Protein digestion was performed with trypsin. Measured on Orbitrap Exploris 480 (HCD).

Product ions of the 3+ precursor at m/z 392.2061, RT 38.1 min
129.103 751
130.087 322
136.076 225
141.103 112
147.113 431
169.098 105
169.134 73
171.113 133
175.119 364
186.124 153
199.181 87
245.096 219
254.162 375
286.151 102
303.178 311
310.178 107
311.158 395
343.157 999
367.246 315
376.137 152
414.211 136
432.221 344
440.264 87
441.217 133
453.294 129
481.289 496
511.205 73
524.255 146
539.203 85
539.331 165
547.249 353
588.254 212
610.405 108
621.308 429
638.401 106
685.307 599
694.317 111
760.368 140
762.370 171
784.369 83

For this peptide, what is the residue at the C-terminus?
The residue is arginine (R).

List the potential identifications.
RPLNFDEQR, 0.99

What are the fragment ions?
* 481.289 = b4
* 254.162 = b2
* 175.119 = y1
* 547.249 = y4
* 432.221 = y3
* 367.246 = b3
* 303.178 = y2
* 414.211 = y3-H2O
* 453.294 = a4
* 694.317 = y5
* 286.151 = y2-NH3

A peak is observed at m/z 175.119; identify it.
The ion y1 accounts for m/z 175.119: the last residue (R), charge 1+.

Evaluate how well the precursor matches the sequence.
The m/z calculates to 392.2036, so the error is +6.3 ppm.